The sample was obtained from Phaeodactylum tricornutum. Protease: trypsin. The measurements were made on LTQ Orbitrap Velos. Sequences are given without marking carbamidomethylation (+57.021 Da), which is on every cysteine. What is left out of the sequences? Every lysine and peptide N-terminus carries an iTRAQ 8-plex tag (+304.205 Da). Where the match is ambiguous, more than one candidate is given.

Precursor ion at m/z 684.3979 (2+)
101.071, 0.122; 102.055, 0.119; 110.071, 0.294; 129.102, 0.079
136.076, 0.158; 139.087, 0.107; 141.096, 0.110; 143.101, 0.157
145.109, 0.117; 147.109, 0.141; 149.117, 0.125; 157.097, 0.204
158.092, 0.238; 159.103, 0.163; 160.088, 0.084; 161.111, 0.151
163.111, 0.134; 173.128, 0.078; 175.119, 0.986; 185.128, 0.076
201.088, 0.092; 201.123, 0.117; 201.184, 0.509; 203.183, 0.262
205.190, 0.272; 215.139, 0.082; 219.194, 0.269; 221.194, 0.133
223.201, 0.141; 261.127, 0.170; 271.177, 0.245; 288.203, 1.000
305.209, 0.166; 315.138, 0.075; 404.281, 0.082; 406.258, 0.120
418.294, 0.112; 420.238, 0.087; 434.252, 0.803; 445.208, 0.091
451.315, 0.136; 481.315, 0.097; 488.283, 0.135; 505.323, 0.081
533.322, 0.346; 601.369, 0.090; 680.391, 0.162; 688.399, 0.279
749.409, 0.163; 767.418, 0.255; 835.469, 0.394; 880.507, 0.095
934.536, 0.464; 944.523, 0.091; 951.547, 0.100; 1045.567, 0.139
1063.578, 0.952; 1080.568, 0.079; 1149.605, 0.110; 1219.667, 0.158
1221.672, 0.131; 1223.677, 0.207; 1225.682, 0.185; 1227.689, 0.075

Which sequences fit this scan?
1) EVFSLAEIR (99%)

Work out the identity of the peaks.
175.119 y1 | 288.203 y2 | 488.283 y4 | 601.369 y5 | 688.399 y6 | 835.469 y7 | 934.536 y8 | 434.252 b1 | 533.322 b2 | 680.391 b3 | 767.418 b4 | 880.507 b5 | 951.547 b6 | 158.092 y1-NH3 | 271.177 y2-NH3 | 749.409 b4-H2O | 406.258 a1 | 505.323 a2 | 173.128 internal SL-CO | 185.128 internal LA | 201.088 internal AE | 201.123 internal SL | 102.055 Imm-E

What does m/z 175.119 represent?
The peak at m/z 175.119 is assigned to y1, which represents the last residue (R), charge 1+.

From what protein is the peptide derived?
Uncharacterized protein (PHATRDRAFT_42507, B7FRI9), residues 128 to 136.

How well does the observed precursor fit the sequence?
By calculation the m/z is 684.3954, which means an error of +3.6 ppm.

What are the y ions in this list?
y1, y2, y4, y5, y6, y7 and y8.